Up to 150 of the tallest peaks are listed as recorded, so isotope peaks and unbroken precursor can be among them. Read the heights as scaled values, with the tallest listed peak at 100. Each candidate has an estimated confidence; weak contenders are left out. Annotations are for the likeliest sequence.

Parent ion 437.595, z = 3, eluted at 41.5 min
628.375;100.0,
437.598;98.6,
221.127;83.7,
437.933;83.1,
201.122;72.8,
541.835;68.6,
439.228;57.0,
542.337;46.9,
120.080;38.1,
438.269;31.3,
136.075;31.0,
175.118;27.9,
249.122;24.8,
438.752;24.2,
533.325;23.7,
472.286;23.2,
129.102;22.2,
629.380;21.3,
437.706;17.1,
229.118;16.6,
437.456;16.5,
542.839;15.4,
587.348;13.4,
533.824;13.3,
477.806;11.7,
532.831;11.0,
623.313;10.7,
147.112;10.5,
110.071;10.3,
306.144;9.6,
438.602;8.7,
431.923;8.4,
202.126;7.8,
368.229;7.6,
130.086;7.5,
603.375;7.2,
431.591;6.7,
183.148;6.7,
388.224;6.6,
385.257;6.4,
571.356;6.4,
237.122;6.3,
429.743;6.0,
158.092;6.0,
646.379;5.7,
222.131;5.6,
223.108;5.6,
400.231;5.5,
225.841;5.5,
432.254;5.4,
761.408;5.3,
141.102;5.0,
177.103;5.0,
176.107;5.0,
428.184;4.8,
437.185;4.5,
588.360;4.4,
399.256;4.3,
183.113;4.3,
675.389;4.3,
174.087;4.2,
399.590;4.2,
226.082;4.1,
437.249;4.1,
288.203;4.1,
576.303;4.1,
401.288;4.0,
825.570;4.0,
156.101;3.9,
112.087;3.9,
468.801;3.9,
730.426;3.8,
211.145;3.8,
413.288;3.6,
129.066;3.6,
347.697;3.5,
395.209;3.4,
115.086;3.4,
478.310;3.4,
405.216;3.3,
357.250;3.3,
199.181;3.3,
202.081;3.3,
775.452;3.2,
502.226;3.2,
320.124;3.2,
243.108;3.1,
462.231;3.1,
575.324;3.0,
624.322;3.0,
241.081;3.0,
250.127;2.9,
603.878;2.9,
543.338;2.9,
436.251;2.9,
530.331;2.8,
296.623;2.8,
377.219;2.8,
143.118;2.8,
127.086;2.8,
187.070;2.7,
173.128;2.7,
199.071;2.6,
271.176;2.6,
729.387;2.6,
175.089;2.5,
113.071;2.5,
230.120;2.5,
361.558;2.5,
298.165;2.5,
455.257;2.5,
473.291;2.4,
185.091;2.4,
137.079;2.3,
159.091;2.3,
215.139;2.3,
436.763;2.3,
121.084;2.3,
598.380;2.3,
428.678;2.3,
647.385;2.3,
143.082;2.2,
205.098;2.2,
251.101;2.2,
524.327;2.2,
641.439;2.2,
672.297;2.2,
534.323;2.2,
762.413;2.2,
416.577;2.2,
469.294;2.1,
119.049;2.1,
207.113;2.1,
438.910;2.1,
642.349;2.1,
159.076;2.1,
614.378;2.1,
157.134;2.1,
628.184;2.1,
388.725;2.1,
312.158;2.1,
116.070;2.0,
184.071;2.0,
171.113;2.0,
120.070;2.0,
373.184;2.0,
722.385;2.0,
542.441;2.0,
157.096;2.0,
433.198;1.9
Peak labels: y_1 +K (147.112), y_3 +PI (357.250), y_5 +KR (641.439), y_7 +AL (825.570), y_7²⁺ (413.288), y_8²⁺ +E (477.806), y_9²⁺ +Q (541.835), y_9³⁺ (361.558), y_10²⁺ +I (598.380), y_10³⁺ (399.256), b_2 +DI (229.118), y_1-H2O (129.102), y_1-NH3 (130.086), y_8-H2O²⁺ (468.801), y_8-NH3²⁺ (469.294), y_9-H2O²⁺ (532.831), y_9-NH3²⁺ (533.325), a_2 (201.122), precursor-H2O³⁺ (431.591), precursor-NH3³⁺ (431.923), precursor³⁺ (437.598), imm(R-NH3) (112.087), a_2 13C (202.126), b_2 13C (230.120), y_10³⁺ 13C (399.590), precursor-NH3³⁺ 13C (432.254), precursor³⁺ 13C (437.933), precursor³⁺ 13C2 (438.269), precursor³⁺ 13C3 (438.602), y_8²⁺ 13C (478.310), y_9-NH3²⁺ 13C (533.824), y_9-NH3²⁺ 13C2 (534.323), y_9²⁺ 13C (542.337), y_9²⁺ 13C2 (542.839), y_9²⁺ 13C3 (543.338)
Putative peptide: DIQEALKRPIK
Confidence: secure, 99%
Alternative assignments: n/a
PTMs: none; Formula: C58H103N17O17; Calculated mass: 1309.7718 Da; Intensity explained: 42%; Cleavages seen: 7 of 10; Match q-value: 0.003; Protein match: SWI/SNF-related matrix-associated actin-dependent regulator of chromatin subfamily D member 1 (SMARCD1, Q96GM5); Protein positions: 167-177; Peptide ends: one end was not made by the enzyme

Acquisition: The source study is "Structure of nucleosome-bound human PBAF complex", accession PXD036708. organism=Homo sapiens. Sample conditions: strain: Expi293F; material: purified recombinant PBAF complex bound to acetylated nucleosome; treatment: DSS cross-linking with ADP-BeF3. Peptides were produced with trypsin as the protease. Instrument = Q Exactive; fragmentation = HCD.